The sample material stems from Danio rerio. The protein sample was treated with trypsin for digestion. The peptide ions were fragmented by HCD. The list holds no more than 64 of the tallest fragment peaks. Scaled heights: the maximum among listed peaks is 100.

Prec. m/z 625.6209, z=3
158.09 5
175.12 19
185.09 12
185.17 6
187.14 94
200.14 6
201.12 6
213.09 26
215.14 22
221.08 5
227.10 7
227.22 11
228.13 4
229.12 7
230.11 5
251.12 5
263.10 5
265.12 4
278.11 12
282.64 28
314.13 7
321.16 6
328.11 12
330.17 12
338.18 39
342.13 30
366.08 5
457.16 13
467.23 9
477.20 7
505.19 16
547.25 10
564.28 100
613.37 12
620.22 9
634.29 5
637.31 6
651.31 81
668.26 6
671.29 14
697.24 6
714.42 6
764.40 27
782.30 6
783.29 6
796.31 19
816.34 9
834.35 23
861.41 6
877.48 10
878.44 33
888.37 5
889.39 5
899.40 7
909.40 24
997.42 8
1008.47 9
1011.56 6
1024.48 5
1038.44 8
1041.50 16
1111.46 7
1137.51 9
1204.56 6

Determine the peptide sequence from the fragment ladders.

At charge 3+, a precursor m/z of 625.6209 gives a neutral mass of 1873.841 Da.

y series, reading in from the C-terminus, initial value water plus a proton (19.018):
y1 175.12: +156.10 = R
y2 338.18: +163.06 = Y
y3 467.23: +129.05 = E
y4 564.28: +97.05 = P
y5 651.31: +87.03 = S
y6 764.40: +113.09 = L/I
y7 878.44: +114.04 = N
y8 1041.50: +163.06 = Y
y9 1204.56: +163.06 = Y
Spacing between the final y ion and MH+: 670.29 = a gap, left open

b series, N-terminal end first, starting from the mass of a proton (1.007):
b2 215.14: +214.13 = tentatively L/I + T, order unknown
b3 330.17: +115.03 = D
b? 671.29: +341.12 = a gap, left open
b? 834.35: +163.06 = Y
b? 997.42: +163.07 = Y
b? 1111.46: +114.04 = N

From these steps alone: (214.13 Da)D(341.12 Da)YYNLSPEYR. Mass does not tell L from I, so L stands for either.

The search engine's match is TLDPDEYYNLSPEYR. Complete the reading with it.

214.13: TL, 214.132 by calculation
341.12: PDE, 341.122 by calculation
Total: 1873.837 Da calculated, 1873.841 Da from the precursor.

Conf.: 0.99
Ion assignments: y1 = 175.12, y2 = 338.18, y3 = 467.23, y4 = 564.28, y4++ = 282.64, y5 = 651.31, y6 = 764.40, y7 = 878.44, y8 = 1041.50, y9 = 1204.56, b2 = 215.14, b3 = 330.17, b6 = 671.29, b7 = 834.35, b8 = 997.42, b9 = 1111.46, y1-NH3 = 158.09, y2-NH3 = 321.16, y4-NH3 = 547.25, y5-NH3 = 634.29, y7-NH3 = 861.41, y8-NH3 = 1024.48, b7-H2O = 816.34, a2 = 187.14, int(SP) = 185.09, int(NL-CO) = 200.14, int(LS) = 201.12, int(DP) = 213.09, int(PE) = 227.10, int(NL) = 228.13, int(LD) = 229.12, int(YN) = 278.11, int(SPE) = 314.13, int(DPD) = 328.11, int(PDE) = 342.13, int(DPDE) = 457.16, int(SPEY) = 477.20, int(PDEY) = 505.19, int(PDEYY) = 668.26, int(PDEYYN) = 782.30